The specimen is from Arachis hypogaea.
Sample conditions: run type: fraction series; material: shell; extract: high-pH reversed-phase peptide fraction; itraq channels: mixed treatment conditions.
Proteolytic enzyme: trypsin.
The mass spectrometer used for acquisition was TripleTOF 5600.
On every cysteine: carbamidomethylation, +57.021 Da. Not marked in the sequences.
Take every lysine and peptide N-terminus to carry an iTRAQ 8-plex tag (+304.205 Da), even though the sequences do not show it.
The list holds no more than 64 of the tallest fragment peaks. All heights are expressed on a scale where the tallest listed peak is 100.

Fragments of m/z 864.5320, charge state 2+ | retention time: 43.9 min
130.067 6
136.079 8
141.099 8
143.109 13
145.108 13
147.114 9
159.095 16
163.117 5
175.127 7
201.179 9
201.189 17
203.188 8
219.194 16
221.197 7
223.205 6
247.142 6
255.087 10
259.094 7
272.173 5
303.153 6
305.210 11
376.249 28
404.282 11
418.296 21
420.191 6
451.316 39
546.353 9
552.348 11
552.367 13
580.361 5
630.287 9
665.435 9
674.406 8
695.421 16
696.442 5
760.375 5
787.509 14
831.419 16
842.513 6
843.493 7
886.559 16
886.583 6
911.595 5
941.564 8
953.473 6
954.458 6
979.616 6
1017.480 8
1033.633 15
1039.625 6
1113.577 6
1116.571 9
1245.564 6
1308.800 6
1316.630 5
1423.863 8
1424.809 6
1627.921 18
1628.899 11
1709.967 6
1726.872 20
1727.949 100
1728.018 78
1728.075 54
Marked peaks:
305.21	whole tag
418.30	b1
451.32	y1
546.35	b2
674.41	b3
787.51	b4
842.51	y4
886.56	b5
941.56	y5
1033.63	b6
Assignment: LQQLVFPFK
Posterior probability: 0.99
Lower-ranked matches: none
PTMs: only the fixed ones | Molecular formula: C70[13C]14H134N18[15N]2O18 | Monoisotopic mass: 1727.0595 Da | Bond coverage: 7 of 8 | Source protein: allene-oxide cyclase (Ahy_B05g076496, A0A444Z3D7) | Observed mass: 1727.049 Da